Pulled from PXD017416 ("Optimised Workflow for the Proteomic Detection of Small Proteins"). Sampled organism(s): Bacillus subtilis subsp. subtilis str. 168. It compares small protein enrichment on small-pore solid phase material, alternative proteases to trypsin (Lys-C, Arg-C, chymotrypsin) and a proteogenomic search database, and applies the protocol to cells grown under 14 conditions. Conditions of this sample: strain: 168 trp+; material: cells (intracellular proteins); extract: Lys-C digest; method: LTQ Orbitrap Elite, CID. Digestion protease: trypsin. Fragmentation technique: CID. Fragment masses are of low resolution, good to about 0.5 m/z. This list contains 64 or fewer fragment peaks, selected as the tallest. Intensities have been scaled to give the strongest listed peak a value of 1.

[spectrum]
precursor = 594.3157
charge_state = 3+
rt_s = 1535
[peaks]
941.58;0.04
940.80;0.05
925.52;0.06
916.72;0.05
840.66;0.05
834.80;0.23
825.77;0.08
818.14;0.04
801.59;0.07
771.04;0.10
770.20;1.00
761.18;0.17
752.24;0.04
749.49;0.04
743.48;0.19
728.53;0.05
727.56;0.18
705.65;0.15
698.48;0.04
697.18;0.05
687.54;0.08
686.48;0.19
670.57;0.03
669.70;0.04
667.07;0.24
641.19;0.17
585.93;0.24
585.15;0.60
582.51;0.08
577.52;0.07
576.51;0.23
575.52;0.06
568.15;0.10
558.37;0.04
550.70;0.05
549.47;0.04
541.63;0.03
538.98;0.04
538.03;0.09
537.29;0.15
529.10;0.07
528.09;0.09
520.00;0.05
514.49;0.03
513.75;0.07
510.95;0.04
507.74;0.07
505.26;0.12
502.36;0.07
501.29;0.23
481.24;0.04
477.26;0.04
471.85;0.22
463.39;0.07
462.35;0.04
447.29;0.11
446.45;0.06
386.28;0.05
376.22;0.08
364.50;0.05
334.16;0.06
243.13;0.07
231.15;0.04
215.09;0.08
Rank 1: LEEEGFHVIPNARAAK, 99%
Molecular formula: C79H125N23O24
Theoretical neutral mass: 1779.9268 Da
Error: -0.8 ppm
Backbone bonds with an ion: 9 of 15
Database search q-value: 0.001
Observed mass: 1779.925 Da
What each peak is: 727.56 is y7+, 840.66 is y8+, 641.19 is y12++, 705.65 is y13++, 770.20 is y14++, 834.80 is y15++, 243.13 is b2+, 501.29 is b4+, 558.37 is b5+, 528.09 is b9++, 576.51 is b10++, 818.14 is b15++, 761.18 is y14-H2O++, 502.36 is b4+ isotope, 728.53 is y7+ isotope